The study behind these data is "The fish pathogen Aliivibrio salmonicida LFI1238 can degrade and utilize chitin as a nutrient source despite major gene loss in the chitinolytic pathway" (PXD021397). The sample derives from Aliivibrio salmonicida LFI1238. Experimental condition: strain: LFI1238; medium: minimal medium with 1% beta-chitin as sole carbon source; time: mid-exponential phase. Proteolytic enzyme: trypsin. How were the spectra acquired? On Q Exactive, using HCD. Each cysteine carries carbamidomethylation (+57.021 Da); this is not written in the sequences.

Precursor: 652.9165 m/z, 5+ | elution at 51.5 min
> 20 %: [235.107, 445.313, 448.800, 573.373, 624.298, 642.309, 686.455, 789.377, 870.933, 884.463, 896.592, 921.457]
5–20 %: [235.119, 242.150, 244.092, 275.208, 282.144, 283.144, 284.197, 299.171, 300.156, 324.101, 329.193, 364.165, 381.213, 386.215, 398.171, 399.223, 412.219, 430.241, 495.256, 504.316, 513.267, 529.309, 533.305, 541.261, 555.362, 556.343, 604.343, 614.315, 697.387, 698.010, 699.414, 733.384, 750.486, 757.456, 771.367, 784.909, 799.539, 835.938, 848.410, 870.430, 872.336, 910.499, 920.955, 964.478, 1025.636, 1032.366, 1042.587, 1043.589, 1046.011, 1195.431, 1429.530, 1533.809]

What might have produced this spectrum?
{"TPTVNEFFSFYCPHCNSFEPLIQGLKK": "99%"}

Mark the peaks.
[(275.21, "y(2)"), (445.31, "y(4)"), (573.37, "y(5)"), (686.46, "y(6)"), (799.54, "y(7)"), (896.59, "y(8)"), (448.80, "y(8) 2+"), (1025.64, "y(9)"), (1533.81, "y(13)"), (835.94, "y(14) 2+"), (884.46, "y(15) 2+"), (964.48, "y(16) 2+"), (1046.01, "y(17) 2+"), (300.16, "b(3)"), (399.22, "b(4)"), (513.27, "b(5)"), (642.31, "b(6)"), (789.38, "b(7)"), (556.34, "y(5)-NH3"), (504.32, "y(9)-H2O 2+"), (282.14, "b(3)-H2O"), (381.21, "b(4)-H2O"), (495.26, "b(5)-H2O"), (624.30, "b(6)-H2O"), (771.37, "b(7)-H2O"), (614.32, "a(6)"), (235.11, "internal FS"), (235.12, "internal PH"), (242.15, "internal IQ"), (244.09, "internal NE"), (299.17, "internal IQG"), (324.10, "internal YC"), (398.17, "internal SFY"), (412.22, "internal PTVN"), (541.26, "internal PTVNE")]

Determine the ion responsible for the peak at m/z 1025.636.
The identity of the m/z 1025.636 peak is y(9): the last 9 residues (EPLIQGLKK), charge 1+.

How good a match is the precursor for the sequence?
m/z calculated: 652.9167. Resulting error: -0.3 ppm.

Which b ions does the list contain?
b3, b4, b5, b6 and b7.

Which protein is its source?
Thiol:disulfide interchange protein (dsbA, B6ENZ4), residues 46 to 72.